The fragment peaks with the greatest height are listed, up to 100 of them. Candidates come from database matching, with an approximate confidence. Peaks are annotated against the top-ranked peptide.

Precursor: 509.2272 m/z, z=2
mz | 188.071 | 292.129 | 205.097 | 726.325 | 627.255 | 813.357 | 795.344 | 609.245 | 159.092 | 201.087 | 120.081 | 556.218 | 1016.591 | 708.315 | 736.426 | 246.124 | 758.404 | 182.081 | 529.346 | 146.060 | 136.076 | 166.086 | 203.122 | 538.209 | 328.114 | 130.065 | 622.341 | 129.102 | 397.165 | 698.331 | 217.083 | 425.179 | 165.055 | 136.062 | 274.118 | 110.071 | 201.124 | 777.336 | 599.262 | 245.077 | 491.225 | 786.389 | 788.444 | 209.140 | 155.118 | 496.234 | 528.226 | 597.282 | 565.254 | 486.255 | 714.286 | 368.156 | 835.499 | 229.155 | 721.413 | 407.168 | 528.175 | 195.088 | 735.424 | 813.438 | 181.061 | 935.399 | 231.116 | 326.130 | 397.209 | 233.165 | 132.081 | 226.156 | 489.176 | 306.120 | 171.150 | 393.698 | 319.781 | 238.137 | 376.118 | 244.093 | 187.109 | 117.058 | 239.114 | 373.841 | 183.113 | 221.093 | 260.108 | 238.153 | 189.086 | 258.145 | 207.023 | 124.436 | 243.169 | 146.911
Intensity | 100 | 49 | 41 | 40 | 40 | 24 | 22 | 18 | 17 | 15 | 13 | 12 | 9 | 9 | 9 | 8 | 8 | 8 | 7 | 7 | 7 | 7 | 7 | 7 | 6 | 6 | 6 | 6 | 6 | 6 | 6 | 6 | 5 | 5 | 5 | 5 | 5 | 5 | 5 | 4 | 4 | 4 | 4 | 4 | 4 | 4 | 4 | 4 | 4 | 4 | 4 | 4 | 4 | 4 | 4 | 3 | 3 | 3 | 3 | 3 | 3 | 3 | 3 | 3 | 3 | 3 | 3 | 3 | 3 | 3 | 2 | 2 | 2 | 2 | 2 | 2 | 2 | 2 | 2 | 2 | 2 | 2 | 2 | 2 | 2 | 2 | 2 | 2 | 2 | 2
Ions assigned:
292.129,y2
205.097,y1
726.325,b7
627.255,b6
813.357,b8
795.344,b8-H2O
609.245,b6-H2O
159.092,Imm-W
556.218,b5
708.315,b7-H2O
538.209,b5-H2O
397.165,HGMA internal
698.331,a7
425.179,b4
274.118,y2-H2O
110.071,Imm-H
599.262,a6
528.226,a5
368.156,b3
407.168,b4-H2O
195.088,HG internal
326.130,HGM internal
187.109,VS internal
239.114,TH internal
260.108,GMA internal
258.145,AVS internal
Top hit: ETHGMAVSW
Reliability: 0.99
Mods: none; Monoisotopic mass: 1016.4386 Da; Intensity explained: 47%; Bond coverage: 6 of 8; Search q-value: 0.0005; Protein: Mucin-5B (MUC5B, Q9HC84); Residues: 996-1004; Neutral mass: 1016.440 Da; Order taken from the database: E1-H3

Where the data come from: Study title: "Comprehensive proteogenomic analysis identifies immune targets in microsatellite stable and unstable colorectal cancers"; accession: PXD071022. In terms of species, the sample is from Homo sapiens. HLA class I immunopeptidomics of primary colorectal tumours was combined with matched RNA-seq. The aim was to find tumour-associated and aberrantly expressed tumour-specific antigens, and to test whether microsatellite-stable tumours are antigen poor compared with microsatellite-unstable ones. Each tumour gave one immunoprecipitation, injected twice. Sample details: material: primary tumor tissue (large intestine); clinical group: colorectal adenocarcinoma; extract: HLA class I peptides (W6/32 immunoprecipitation). No digest: the peptides were measured without adding a protease. Instrument for these spectra: Orbitrap Ascend.